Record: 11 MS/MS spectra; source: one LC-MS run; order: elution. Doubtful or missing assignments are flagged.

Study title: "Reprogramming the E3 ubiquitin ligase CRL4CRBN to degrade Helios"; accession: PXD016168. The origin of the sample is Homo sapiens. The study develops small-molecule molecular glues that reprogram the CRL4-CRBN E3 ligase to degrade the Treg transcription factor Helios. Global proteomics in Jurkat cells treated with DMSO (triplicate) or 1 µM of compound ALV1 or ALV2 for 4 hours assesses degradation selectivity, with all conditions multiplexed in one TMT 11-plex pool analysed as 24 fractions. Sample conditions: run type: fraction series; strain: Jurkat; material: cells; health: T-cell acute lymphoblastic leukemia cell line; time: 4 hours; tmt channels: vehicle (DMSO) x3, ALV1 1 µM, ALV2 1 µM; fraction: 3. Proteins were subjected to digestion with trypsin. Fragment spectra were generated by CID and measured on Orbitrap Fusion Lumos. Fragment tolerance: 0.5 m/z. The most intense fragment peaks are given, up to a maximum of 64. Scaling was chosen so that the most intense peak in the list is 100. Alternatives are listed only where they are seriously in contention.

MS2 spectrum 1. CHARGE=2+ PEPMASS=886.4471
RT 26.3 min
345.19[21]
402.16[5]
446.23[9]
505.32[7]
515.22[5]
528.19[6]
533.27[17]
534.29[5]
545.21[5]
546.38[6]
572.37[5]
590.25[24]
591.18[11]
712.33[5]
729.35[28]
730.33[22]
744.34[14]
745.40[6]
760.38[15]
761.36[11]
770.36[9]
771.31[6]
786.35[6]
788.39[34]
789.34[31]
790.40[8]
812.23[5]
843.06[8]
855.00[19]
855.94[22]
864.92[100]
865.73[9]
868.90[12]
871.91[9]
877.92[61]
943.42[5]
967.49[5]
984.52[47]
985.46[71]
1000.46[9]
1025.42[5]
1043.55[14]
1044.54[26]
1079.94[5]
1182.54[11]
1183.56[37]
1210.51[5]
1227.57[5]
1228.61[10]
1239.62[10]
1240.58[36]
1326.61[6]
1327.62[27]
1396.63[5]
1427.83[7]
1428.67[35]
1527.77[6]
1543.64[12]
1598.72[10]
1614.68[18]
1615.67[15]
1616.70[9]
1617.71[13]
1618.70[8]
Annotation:
- y5, 545.21
- y7 +PS, 729.35
- y10 +PGT, 984.52
- y12 +PT, 1182.54
- y13 +G, 1239.62
- y14 +S, 1326.61
- y15 +T, 1427.83
- b1 +[+229.1629]-D, 345.19
- b2 +T, 446.23
- b3 +S, 533.27
- b4 +G, 590.25
- b6 +PT, 788.39
- b9 +PGT, 1043.55
- b11 +PS, 1227.57
- y5-NH3, 528.19
- y7-NH3, 712.33
- y10-NH3, 967.49
- b3-H2O, 515.22
- b4-H2O, 572.37
- b6-H2O, 770.36
- b9-H2O, 1025.42
- a3, 505.32
- a6, 760.38
- precursor-H2O^2+, 877.92
- b3 13C, 534.29
- b4 13C, 591.18
Best match: [+229.1629]-DTSGPTPGTPSPAMAR [90%]
Precursor mass error: +1.3 ppm

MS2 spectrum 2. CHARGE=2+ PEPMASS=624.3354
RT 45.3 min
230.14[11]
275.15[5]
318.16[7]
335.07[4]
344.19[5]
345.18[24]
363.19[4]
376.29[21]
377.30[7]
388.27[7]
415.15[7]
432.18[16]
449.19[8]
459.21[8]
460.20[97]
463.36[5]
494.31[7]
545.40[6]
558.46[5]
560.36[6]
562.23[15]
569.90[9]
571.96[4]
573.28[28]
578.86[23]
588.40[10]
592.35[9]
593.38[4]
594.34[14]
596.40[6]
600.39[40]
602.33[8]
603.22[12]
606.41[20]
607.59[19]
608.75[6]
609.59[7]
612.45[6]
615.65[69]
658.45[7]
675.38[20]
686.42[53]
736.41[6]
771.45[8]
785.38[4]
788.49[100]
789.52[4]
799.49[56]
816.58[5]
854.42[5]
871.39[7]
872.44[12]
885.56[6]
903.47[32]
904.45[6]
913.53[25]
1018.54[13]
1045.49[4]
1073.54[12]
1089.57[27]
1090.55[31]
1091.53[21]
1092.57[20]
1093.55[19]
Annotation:
- y2 +C[+57.0215]R, 335.07
- y3 +N, 449.19
- y4 +I, 562.23
- y5 +L, 675.38
- y6 +I, 788.49
- y7 +D, 903.47
- b1 +[+229.1629]-D, 345.18
- b2 +D, 460.20
- b3 +I, 573.28
- b4 +L, 686.42
- b5 +I, 799.49
- b6 +N, 913.53
- b7 +C[+57.0215], 1073.54
- y2-NH3, 318.16
- a2 or y3-NH3, 432.18
- y6-NH3 or a5, 771.45
- precursor-H2O^2+, 615.65
- y6 13C, 789.52
- y7 13C, 904.45
Best match: [+229.1629]-DDILINC[+57.0215]R [99%]
Precursor mass error: +1.6 ppm

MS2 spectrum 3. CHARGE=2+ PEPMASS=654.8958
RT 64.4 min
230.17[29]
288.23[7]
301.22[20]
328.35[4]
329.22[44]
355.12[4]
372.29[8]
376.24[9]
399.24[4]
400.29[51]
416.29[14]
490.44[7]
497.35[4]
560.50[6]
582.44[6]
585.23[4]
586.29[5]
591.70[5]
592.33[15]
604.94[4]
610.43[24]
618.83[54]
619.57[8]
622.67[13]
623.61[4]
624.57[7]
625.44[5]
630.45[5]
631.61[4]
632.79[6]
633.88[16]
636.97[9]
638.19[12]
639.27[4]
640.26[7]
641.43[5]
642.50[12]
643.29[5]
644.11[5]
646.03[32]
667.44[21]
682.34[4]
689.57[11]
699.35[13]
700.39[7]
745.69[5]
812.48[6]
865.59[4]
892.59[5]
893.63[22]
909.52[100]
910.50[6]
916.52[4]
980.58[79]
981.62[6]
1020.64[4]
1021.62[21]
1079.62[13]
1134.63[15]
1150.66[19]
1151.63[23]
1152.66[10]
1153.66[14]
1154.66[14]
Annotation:
- y2 +LR, 288.23
- y3 +Q, 416.29
- y5 +PE, 642.50
- y6 +G, 699.35
- y7 +L, 812.48
- y8 +P, 909.52
- y9 +A, 980.58
- b1 +[+229.1629]-V, 329.22
- b2 +A, 400.29
- b3 +P, 497.35
- b4 +L, 610.43
- b5 +G, 667.44
- b7 +PE, 893.63
- b8 +Q, 1021.62
- b9 +L, 1134.63
- y3-NH3, 399.24
- y6-NH3, 682.34
- y8-NH3, 892.59
- b4-H2O, 592.33
- a1, 301.22
- a2, 372.29
- a4, 582.44
- a7, 865.59
- precursor-H2O^2+, 646.03
- y6 13C, 700.39
- y8 13C, 910.50
- y9 13C, 981.62
Best match: [+229.1629]-VAPLGPEQLR [99%]
Precursor mass error: +0.5 ppm

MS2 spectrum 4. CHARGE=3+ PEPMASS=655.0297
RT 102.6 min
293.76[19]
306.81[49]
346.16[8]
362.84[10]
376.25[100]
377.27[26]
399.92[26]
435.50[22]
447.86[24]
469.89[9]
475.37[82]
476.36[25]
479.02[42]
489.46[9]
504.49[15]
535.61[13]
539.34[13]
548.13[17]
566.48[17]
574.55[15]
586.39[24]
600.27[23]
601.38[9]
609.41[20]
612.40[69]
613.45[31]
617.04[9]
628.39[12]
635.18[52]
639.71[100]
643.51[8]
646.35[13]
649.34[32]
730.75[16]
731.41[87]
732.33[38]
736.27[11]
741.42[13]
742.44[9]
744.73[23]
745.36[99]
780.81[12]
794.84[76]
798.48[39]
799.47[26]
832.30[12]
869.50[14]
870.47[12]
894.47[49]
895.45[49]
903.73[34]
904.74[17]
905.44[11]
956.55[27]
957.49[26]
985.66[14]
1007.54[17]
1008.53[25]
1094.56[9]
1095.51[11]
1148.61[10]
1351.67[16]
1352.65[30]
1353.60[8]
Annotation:
- y1 +K[+229.1629], 376.25
- y2 +V, 475.37
- y3 +H, 612.40
- y3^2+, 306.81
- y4 +E, 741.42
- y5 +G, 798.48
- y5^2+, 399.92
- y6 +A, 869.50
- y6^2+, 435.50
- y7 +S, 956.55
- y7^2+, 479.02
- y8^2+ +I, 535.61
- y9^2+ +Y, 617.04
- y13^2+, 832.30
- b4, 600.27
- b5 +M, 731.41
- b6 +Y, 894.47
- b7 +I, 1007.54
- b7^2+, 504.49
- b8 +S, 1094.56
- b8^2+, 548.13
- b11 +AGE, 1351.67
- b12^2+ +H, 745.36
- b13^2+ +V, 794.84
- y7-H2O^2+, 469.89
- b9-H2O^2+, 574.55
- precursor-H2O^3+, 649.34
- y1 13C, 377.27
- y2 13C, 476.36
- b4 13C, 601.38
- y3 13C, 613.45
- b5 13C, 732.33
- y5 13C, 799.47
Best match: [+229.1629]-AAVEMYISAGEHVK[+229.1629] [99%]
Precursor mass error: +1.1 ppm

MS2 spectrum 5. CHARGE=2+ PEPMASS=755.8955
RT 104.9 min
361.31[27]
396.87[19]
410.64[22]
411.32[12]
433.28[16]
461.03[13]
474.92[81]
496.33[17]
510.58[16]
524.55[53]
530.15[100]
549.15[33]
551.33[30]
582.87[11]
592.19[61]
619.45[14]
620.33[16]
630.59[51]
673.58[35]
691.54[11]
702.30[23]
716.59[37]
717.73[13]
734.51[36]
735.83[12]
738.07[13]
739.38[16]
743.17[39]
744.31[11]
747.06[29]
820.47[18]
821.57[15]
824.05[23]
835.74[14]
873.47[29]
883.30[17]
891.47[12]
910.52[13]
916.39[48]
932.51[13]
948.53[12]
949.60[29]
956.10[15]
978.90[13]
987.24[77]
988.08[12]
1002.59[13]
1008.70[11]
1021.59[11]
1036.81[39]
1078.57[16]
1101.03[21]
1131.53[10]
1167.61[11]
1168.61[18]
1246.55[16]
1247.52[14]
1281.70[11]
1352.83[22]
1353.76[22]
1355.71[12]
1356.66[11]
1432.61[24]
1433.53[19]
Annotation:
- y8, 1168.61
- b4, 734.51
- b7 +GTE, 1021.59
- y4-H2O, 702.30
- y3 or b3, 619.45
- precursor-H2O^2+, 747.06
Best match: [+229.1629]-IEM[+15.9949]DGTENK[+229.1629] [60%] / [+229.1629]-M[+15.9949]SDLQEEGK[+229.1629] [10%]
Different peptides fit this precursor.

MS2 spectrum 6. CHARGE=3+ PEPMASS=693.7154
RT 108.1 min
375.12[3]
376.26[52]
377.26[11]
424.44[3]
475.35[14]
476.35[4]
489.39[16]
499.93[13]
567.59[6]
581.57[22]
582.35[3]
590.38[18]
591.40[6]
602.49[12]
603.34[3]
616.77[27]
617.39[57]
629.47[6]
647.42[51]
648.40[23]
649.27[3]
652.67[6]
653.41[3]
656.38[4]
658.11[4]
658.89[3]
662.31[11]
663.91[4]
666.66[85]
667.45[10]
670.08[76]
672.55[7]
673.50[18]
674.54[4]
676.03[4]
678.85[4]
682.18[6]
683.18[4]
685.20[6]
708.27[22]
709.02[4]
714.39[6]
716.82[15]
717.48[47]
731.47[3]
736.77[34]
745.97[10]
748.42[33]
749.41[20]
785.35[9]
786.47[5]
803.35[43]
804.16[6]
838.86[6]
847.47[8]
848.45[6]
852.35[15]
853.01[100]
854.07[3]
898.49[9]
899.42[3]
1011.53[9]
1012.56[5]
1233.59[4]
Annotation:
- y1 +K[+229.1629], 376.26
- y2 +V, 475.35
- y3 +D, 590.38
- y4 +G, 647.42
- y5 +T, 748.42
- y6 +V, 847.47
- y6^2+, 424.44
- y10^2+, 672.55
- b7^2+, 499.93
- b8^2+ +Y, 581.57
- b9^2+ +A, 616.77
- b10^2+ +V, 666.66
- b11^2+ +T, 716.82
- b13^2+ +GD, 803.35
- b14^2+ +V, 852.35
- y4-H2O, 629.47
- y5-NH3, 731.47
- y1 13C, 377.26
- y2 13C, 476.35
- y3 13C, 591.40
- y4 13C, 648.40
- y5 13C, 749.41
Best match: [+229.1629]-HANALFDYAVTGDVK[+229.1629] [99%]
Precursor mass error: +2.0 ppm

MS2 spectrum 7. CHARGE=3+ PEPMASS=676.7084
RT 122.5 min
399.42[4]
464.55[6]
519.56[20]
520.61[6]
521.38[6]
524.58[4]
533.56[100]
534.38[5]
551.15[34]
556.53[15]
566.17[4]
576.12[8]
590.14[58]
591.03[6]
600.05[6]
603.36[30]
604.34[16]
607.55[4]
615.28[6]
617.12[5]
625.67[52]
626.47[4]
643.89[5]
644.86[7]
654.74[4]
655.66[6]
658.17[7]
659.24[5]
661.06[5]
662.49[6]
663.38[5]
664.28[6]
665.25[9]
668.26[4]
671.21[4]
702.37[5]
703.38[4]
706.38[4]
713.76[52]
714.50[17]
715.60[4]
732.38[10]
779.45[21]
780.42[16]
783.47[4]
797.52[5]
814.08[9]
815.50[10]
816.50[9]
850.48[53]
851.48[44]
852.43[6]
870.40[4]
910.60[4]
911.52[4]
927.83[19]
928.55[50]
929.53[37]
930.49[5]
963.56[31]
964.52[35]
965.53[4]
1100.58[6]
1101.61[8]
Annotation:
- y6, 779.45
- y7 +A, 850.48
- y8 +L, 963.56
- y9 +H, 1100.58
- y9^2+, 551.15
- y10^2+ +L, 607.55
- b4, 714.50
- b5 +T, 815.50
- b6 +L, 928.55
- b7^2+ +H, 533.56
- b8^2+ +L, 590.14
- b9^2+ +A, 625.67
- b11^2+ +VN, 732.38
- b14^2+ +YID, 927.83
- b6-H2O, 910.60
- b4 13C, 715.60
- b6 13C, 929.53
Best match: [+229.1629]-LQNETLHLAVNYIDR [99%]
Precursor mass error: +1.5 ppm

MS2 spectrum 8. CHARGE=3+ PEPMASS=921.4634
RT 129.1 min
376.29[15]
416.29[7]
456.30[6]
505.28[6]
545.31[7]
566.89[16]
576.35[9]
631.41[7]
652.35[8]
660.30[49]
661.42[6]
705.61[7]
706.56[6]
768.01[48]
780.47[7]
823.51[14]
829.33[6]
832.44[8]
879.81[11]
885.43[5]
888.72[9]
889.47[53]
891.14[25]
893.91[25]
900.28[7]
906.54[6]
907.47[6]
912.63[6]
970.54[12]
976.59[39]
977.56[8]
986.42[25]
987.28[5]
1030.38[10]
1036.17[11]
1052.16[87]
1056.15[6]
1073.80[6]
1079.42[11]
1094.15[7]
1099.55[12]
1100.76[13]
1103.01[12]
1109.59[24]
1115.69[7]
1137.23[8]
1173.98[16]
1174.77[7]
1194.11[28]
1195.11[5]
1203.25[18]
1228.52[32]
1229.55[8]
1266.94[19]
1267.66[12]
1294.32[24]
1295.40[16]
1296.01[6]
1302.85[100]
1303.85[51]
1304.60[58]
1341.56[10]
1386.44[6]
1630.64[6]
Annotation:
- y1 +K[+229.1629], 376.29
- y2 +E, 505.28
- y3 +F, 652.35
- y4 +Q, 780.47
- y6 +PV, 976.59
- y7^2+ +R, 566.89
- y8^2+ +E, 631.41
- y10^2+ +LC[+57.0215], 768.01
- y11^2+ +E, 832.44
- y12^2+ +L, 889.47
- y13^2+ +Y, 970.54
- y14^2+ +Y, 1052.16
- y15^2+ +D, 1109.59
- y16^2+ +E, 1173.98
- b2 +[+229.1629]-GE, 416.29
- b3 +E, 545.31
- b4 +D, 660.30
- b6 +YY, 986.42
- b7 +L, 1099.55
- b8 +E, 1228.52
- b9 +L, 1341.56
- b11 +C[+57.0215]E, 1630.64
- b12^2+ +R, 893.91
- b15^2+ +PVQ, 1056.15
- b17^2+ +FE, 1194.11
- y7-NH3, 1115.69
- y15-H2O^2+, 1100.76
- b5 or y11-H2O^2+, 823.51
- b4 13C, 661.42
- y6 13C, 977.56
- b6 13C, 987.28
Best match: [+229.1629]-GEEDYYLELC[+57.0215]ERPVQFEK[+229.1629] [99%]
Precursor mass error: +0.3 ppm

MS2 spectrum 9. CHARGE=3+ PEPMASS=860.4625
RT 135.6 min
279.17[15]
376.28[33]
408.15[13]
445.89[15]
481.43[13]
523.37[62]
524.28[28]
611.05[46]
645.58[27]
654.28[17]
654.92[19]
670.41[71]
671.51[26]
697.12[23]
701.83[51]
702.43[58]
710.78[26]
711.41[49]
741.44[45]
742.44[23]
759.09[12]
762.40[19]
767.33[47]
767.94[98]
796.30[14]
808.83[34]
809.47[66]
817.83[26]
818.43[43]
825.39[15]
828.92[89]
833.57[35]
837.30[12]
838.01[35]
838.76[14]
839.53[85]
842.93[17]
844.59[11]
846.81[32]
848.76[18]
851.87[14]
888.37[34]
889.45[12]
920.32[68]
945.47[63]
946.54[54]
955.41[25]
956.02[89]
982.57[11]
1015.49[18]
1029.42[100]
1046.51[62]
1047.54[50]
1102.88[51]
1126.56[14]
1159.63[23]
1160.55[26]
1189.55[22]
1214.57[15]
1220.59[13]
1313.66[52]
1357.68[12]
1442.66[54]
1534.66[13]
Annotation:
- y1 +K[+229.1629], 376.28
- y2 +F, 523.37
- y3 +F, 670.41
- y4 +A, 741.44
- y5 +M[+15.9949], 888.37
- y6 +G, 945.47
- y7 +T, 1046.51
- y8 +L, 1159.63
- b5, 762.40
- b6^2+ +Q, 445.89
- b7^2+ +A, 481.43
- b10 +GSD, 1220.59
- b10^2+, 611.05
- b11^2+ +S, 654.28
- b12^2+ +L, 710.78
- b13^2+ +L, 767.33
- b14^2+ +T, 818.43
- b15^2+ +G, 846.81
- b16^2+ +M[+15.9949], 920.32
- b17^2+ +A, 955.41
- b18^2+ +F, 1029.42
- b19^2+ +F, 1102.88
- b12-H2O^2+, 701.83
- y2 13C, 524.28
- y3 13C, 671.51
- y4 13C, 742.44
- y5 13C, 889.45
- y7 13C, 1047.54
Best match: [+229.1629]-IGPQHQAGSDSLLTGM[+15.9949]AFFK[+229.1629] [99%]
Precursor mass error: +1.4 ppm

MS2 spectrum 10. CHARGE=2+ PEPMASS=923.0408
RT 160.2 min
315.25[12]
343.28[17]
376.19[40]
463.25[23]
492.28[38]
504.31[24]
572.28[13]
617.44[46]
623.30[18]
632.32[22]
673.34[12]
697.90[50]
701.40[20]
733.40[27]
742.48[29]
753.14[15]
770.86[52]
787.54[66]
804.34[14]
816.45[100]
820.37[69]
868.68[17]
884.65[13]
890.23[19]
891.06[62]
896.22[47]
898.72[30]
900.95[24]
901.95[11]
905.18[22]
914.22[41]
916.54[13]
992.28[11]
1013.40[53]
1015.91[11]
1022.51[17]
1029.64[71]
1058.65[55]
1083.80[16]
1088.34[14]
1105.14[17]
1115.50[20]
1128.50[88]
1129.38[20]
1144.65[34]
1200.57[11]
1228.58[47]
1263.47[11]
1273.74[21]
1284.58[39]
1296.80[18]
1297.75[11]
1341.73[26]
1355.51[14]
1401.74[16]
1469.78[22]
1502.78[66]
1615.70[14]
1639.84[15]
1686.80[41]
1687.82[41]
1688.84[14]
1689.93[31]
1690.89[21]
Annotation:
- y1 +K[+229.1629], 376.19
- y2 +Q, 504.31
- y3 +L, 617.44
- y5 +GI, 787.54
- y6 +E, 916.54
- y7 +I, 1029.64
- y8 +D, 1144.65
- y9 +E, 1273.74
- y10 +Q, 1401.74
- y11 +T, 1502.78
- b1 +[+229.1629]-I, 343.28
- b3 +TQ, 572.28
- b4 +E, 701.40
- b5 +D, 816.45
- b7 +IE, 1058.65
- b8 +G, 1115.50
- b9 +I, 1228.58
- b10 +L, 1341.73
- b11 +Q, 1469.78
- a1, 315.25
- a4, 673.34
- precursor-H2O^2+, 914.22
Best match: [+229.1629]-ITQEDIEGILQK[+229.1629] [99%]
Precursor mass error: +0.5 ppm

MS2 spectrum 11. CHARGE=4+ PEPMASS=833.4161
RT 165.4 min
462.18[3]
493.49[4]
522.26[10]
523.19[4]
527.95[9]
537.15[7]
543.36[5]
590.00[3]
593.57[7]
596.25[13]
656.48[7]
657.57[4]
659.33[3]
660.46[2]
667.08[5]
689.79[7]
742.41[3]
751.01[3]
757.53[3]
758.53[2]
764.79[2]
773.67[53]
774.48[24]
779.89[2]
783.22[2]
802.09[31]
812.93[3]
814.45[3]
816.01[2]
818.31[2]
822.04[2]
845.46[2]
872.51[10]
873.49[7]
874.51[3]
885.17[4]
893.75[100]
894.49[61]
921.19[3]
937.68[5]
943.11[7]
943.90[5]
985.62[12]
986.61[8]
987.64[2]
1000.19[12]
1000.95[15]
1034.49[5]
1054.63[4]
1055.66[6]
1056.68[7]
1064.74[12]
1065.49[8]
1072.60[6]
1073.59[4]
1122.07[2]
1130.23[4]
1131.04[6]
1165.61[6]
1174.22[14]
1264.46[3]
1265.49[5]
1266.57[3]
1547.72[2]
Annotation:
- y4, 522.26
- y15^2+, 893.75
- y15^3+, 596.25
- y16^2+ +V, 943.11
- y17^2+ +N, 1000.19
- y18^2+ +E, 1064.74
- y19^2+ +M, 1130.23
- b3 +[+229.1629]-SLL, 543.36
- b4 +L, 656.48
- b5 +T, 757.53
- b6 +D, 872.51
- b7 +I, 985.62
- b8 +S, 1072.60
- b12^2+, 773.67
- b13^2+ +P, 822.04
- b8-H2O, 1054.63
- b13-H2O^2+, 812.93
- y4 13C, 523.19
- b6 13C, 873.49
- b7 13C, 986.61
- b8 13C, 1073.59
Best match: [+229.1629]-SLLLTDISMENVPMDTYPIHHGDPSYR [90%]
Precursor mass error: +2.7 ppm